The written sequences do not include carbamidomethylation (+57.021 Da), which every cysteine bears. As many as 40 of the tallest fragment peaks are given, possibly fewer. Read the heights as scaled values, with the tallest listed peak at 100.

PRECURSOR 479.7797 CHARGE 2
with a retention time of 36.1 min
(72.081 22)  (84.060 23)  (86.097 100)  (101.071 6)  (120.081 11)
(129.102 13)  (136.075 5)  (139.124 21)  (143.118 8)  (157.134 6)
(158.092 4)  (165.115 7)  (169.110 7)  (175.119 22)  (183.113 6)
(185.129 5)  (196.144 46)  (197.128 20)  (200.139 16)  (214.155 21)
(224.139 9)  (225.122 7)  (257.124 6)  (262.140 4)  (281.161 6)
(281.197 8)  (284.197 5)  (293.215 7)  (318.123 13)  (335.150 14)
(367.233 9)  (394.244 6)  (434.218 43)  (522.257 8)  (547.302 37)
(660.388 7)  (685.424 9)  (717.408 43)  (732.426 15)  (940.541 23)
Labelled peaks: y1 +R (175.119), y2 +C (335.150), y3 +V (434.218), y4 +I (547.302), y5 +L (660.388), y6 +G (717.408), y1-NH3 (158.092), y2-NH3 (318.123), b2-H2O (224.139), b2-NH3 (225.122), b3-H2O (281.161), b4-H2O (394.244), a1 (101.071), a2 (214.155), int(LGL) (284.197), Imm-V (72.081), Imm-L/I (86.097)
Ranked matches:
1) QLGLIVCR (prob. 99%)
Modified residues: only the fixed ones; Calculated monoisotopic mass: 957.5430 Da; Intensity explained: 56%; Bond coverage: 6 of 7; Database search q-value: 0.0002; Precursor neutral mass: 957.545 Da; Stretches of unproven order: Q1-L2

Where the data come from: The sample: organism: Physcomitrella patens. Peptides were produced with trypsin as the protease. The instrument was Q Exactive.